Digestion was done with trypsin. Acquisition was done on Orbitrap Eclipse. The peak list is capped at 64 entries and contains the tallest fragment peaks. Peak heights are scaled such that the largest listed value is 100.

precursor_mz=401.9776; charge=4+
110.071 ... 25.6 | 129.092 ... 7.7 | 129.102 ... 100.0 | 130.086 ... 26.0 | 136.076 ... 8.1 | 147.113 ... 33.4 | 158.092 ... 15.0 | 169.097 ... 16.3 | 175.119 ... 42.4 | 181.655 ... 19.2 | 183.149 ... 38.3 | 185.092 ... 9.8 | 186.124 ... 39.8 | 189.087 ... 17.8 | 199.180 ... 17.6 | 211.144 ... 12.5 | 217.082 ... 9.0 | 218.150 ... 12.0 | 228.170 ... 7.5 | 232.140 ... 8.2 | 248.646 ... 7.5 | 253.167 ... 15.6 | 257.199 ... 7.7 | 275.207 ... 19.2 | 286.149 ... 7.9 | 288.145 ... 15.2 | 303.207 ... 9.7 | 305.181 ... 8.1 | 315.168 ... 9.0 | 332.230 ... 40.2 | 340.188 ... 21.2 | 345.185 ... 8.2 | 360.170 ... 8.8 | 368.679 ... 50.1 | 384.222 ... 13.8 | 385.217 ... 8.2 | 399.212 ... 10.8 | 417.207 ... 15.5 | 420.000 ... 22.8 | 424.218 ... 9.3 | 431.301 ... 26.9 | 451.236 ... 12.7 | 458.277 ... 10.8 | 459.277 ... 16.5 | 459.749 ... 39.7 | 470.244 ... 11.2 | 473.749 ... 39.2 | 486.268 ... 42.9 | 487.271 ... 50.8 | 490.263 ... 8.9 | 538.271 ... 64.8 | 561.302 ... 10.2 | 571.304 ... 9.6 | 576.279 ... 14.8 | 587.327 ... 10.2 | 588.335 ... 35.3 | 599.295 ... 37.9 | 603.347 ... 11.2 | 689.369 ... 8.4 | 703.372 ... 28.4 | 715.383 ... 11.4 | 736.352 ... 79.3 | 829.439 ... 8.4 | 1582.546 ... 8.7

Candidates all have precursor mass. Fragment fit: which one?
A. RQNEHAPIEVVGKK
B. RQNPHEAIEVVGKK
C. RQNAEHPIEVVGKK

RQNAEHPIEVVGKK, option C. Tally of matched b and y ions: 10 for A, 8 for B and 12 for C.

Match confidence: 0.99
Labelled peaks: 110.071 [Imm-H], 129.102 [y1-H2O], 130.086 [y1-NH3], 147.113 [y1], 257.199 [y2-H2O], 275.207 [y2], 332.230 [y3], 340.188 [int. PIE], 360.170 [b6-NH3++], 368.679 [b6++], 399.212 [b3], 417.207 [b7++], 431.301 [y4], 470.244 [b4], 473.749 [b8++], 538.271 [b9++], 599.295 [b5], 736.352 [b6]